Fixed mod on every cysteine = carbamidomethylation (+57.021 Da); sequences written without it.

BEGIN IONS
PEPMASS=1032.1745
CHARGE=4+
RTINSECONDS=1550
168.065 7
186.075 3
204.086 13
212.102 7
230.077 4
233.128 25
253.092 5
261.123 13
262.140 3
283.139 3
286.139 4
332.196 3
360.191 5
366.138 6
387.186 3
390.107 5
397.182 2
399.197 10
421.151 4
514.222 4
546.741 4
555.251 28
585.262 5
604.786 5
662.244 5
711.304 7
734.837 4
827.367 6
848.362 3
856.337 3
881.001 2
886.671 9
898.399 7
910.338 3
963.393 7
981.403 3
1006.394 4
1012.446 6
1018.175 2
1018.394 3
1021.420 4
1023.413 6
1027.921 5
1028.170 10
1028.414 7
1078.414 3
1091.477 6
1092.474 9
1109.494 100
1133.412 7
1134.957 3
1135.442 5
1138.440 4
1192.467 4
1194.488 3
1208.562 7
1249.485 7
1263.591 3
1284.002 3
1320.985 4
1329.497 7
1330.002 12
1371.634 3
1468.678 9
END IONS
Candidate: IGDTCDNNQDIDEDGHQNNLDNCPYVPNANQADHDK
How sure: near certain
Molecular formula: C164H245N53O69S2 | Mass error: -1.1 ppm | Bond coverage: 20 of 35 | Neutral mass: 4124.669 Da | Residues whose order the peaks leave open: I1-D3, C5-D6, N7-Q9, I11-N19, N30-Q31, D35-K36
Fragment matches: 1109.494 y10+; 555.251 y10++; 233.128 internal-PY-CO; 261.123 internal-PY; 1330.002 b23++ M+1; 399.197 y3+; 1028.170 p-NH3++++ M+1; 1468.678 y13+; 1092.474 y10-NH3+; 1208.562 y11+; 1133.412 b10+; 212.102 internal-PN; 1028.414 p-NH3++++ M+2; 898.399 y8+; 1249.485 b22++; 1329.497 b23++; 1091.477 y10-H2O+; 1012.446 y9+; 827.367 y7+; 360.191 internal-PYV; 662.244 b6+; 585.262 y5+; 253.092 internal-DH; 604.786 y11++; 390.107 internal-CDN; 1027.921 p-NH3++++; 546.741 y10-NH3++; 734.837 y13++; 1192.467 b21++; 230.077 internal-DN; 421.151 internal-CPY; 1320.985 b23-NH3++; 286.139 b3+; 514.222 y4+; 1134.957 b20++; 387.186 b4+; 1078.414 b19++; 1018.394 b9+; 283.139 internal-PNA; 262.140 y2+; 1371.634 y12+; 397.182 internal-PNAN

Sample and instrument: Digested with trypsin. The data were collected using HCD fragmentation.